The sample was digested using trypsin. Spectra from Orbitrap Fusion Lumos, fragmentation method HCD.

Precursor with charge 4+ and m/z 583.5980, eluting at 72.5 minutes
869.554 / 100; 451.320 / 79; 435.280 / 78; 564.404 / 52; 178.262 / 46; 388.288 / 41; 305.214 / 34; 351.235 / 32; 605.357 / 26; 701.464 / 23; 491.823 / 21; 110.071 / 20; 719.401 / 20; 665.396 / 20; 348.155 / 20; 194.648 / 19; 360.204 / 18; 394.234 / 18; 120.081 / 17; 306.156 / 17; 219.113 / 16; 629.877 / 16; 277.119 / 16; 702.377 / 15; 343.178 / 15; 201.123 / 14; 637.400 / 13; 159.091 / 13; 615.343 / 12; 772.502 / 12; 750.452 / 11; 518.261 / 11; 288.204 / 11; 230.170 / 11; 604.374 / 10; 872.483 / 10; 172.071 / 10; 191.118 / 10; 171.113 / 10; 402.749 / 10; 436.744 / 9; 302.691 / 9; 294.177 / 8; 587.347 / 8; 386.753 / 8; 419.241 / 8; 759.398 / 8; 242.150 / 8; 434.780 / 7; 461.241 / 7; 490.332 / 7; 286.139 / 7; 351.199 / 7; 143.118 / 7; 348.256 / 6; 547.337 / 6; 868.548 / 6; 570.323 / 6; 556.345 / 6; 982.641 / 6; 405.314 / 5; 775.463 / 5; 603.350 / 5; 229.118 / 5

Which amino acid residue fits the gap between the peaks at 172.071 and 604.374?
Gap 432.303: lysine (K) with a TMTpro tag, residue mass 432.302.

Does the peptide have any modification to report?
Reportable modification: yes; a TMTpro tag on K3 and a TMTpro tag on K16.

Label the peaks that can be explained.
451.320 -> y1, 564.404 -> y2, 701.464 -> y3, 351.235 -> y3^2, 772.502 -> y4, 386.753 -> y4^2, 869.554 -> y5, 435.280 -> y5^2, 982.641 -> y6, 491.823 -> y6^2, 556.345 -> y7^2, 629.877 -> y8^2, 665.396 -> y9^2, 750.452 -> y11^2, 172.071 -> b2, 604.374 -> b3, 302.691 -> b3^2, 719.401 -> b4, 360.204 -> b4^2, 547.337 -> y7-H2O^2, 587.347 -> b3-NH3, 294.177 -> b3-NH3^2, 702.377 -> b4-NH3, 351.199 -> b4-H2O^2, 872.483 -> b6-NH3, 436.744 -> b6-NH3^2, 143.118 -> internal LG-CO, 171.113 -> internal LG, 191.118 -> internal AF-CO, 201.123 -> internal DL-CO, 219.113 -> internal AF, 229.118 -> internal DL, 242.150 -> internal GLA, 277.119 -> internal FE, 286.139 -> internal DLG, 306.156 -> internal PAH, 348.155 -> internal AFE, 419.241 -> internal IPAH, 461.241 -> internal LAFE, 490.332 -> internal GK[TMTpro], 605.357 -> internal GK[TMTpro]D, 110.071 -> imm H, 120.081 -> imm F, 305.214 -> cleaved tag

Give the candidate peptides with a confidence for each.
NGK[TMTpro]DLGLAFEIPAHIK[TMTpro] (near certain)

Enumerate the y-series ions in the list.
y1, y2, y3, y4, y5, y6, y7, y8, y9 and y11.

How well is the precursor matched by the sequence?
Since the calculated m/z is 583.5975, the error works out to +0.9 ppm.